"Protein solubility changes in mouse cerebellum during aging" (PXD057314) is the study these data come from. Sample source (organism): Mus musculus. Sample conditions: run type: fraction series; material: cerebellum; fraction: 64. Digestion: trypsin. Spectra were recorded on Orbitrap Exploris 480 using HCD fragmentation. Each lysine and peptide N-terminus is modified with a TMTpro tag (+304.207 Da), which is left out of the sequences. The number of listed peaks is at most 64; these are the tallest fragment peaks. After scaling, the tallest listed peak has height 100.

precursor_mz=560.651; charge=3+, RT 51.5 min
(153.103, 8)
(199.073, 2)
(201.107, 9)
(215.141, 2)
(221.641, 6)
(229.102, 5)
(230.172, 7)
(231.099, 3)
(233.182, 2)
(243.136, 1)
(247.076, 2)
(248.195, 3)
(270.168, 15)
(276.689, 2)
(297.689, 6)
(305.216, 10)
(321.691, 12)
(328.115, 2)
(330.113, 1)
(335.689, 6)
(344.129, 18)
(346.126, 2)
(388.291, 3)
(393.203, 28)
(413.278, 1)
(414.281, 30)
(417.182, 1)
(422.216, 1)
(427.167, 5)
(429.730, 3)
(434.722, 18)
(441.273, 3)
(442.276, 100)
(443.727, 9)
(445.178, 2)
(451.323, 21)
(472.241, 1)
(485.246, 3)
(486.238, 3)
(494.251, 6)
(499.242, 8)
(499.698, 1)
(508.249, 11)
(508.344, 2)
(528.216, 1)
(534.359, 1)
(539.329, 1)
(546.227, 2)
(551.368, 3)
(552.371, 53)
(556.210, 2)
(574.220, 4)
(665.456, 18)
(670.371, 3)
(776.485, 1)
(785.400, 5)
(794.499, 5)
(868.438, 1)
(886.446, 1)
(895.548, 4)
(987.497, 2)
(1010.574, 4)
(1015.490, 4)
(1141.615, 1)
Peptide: HPMDTEITK
Probability: 0.99
Runners-up: none
Mods: only the fixed ones; Formula: C61[13C]14H124N14[15N]4O22S; Organism: Mus musculus; Neutral mass: 1678.931 Da
What each peak is:
(153.103, 8) ?
(199.073, 2) ?
(201.107, 9) internal PM-CO
(215.141, 2) internal IT
(221.641, 6) b1 2+
(229.102, 5) internal PM
(230.172, 7) ?
(231.099, 3) internal TE
(233.182, 2) ?
(243.136, 1) internal EI
(247.076, 2) internal MD
(248.195, 3) ?
(270.168, 15) b2 2+
(276.689, 2) y2 2+
(297.689, 6) ?
(305.216, 10) intact tag
(321.691, 12) ?
(328.115, 2) internal DTE-H2O
(330.113, 1) ?
(335.689, 6) b3 2+
(344.129, 18) internal PMD
(346.126, 2) internal DTE
(388.291, 3) ?
(393.203, 28) b4 2+
(413.278, 1) ?
(414.281, 30) a1
(417.182, 1) ?
(422.216, 1) ?
(427.167, 5) ?
(429.730, 3) ?
(434.722, 18) b5-H2O 2+
(441.273, 3) ?
(442.276, 100) b1
(443.727, 9) b5 2+
(445.178, 2) internal PMDT
(451.323, 21) y1
(472.241, 1) ?
(485.246, 3) ?
(486.238, 3) ?
(494.251, 6) ?
(499.242, 8) b6-H2O 2+
(499.698, 1) ?
(508.249, 11) b6 2+
(508.344, 2) ?
(528.216, 1) ?
(534.359, 1) y2-H2O
(539.329, 1) b2
(546.227, 2) ?
(551.368, 3) ?
(552.371, 53) y2
(556.210, 2) ?
(574.220, 4) internal PMDTE
(665.456, 18) y3
(670.371, 3) b3
(776.485, 1) y4-H2O
(785.400, 5) b4
(794.499, 5) y4
(868.438, 1) b5-H2O
(886.446, 1) b5
(895.548, 4) y5
(987.497, 2) a6
(1010.574, 4) y6
(1015.490, 4) b6
(1141.615, 1) y7